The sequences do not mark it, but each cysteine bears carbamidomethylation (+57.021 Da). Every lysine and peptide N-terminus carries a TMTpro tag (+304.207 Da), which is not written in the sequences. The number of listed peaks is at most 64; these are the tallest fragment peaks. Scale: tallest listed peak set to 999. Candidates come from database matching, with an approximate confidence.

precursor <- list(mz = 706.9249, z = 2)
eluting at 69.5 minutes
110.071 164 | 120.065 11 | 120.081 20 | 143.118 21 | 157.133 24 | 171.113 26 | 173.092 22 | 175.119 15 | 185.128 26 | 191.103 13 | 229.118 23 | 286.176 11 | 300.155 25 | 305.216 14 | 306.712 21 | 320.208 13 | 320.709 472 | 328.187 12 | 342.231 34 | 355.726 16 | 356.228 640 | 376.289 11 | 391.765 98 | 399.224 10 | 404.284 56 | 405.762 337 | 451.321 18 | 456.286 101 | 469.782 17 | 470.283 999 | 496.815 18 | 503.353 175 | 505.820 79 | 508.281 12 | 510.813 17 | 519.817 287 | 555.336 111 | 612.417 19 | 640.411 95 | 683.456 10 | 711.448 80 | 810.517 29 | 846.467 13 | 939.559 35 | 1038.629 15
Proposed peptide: VVHAVEVALAT (prob. 99%)
Backbone bonds with an ion: 10 of 10
Neutral mass: 1411.835 Da
Cleavage: one end was not made by the enzyme
Peak assignments: b6++ (470.283), b5++ (405.762), b7++ (519.817), b2 (503.353), H immonium (110.071), b8++ (555.336), y5-H2O (456.286), b3 (640.411), b4 (711.448), b1 (404.284), b6 (939.559), b5 (810.517), internal AV (171.113), internal AL (185.128), internal AVE (300.155), internal AL-CO (157.133), internal VE (229.118), y2-H2O (173.092), internal AV-CO (143.118), a3 (612.417), b7-H2O++ (510.813), b7 (1038.629), whole tag (305.216), y2 (191.103), internal VEV (328.187), y3-H2O (286.176), a1 (376.289), y1 (120.065), internal AVEV (399.224), a4 (683.456)

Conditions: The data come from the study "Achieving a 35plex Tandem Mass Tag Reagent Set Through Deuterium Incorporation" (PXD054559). The sample material stems from Homo sapiens. Sample details: material: cells. Protein cleavage by trypsin. Fragment ions were generated by HCD.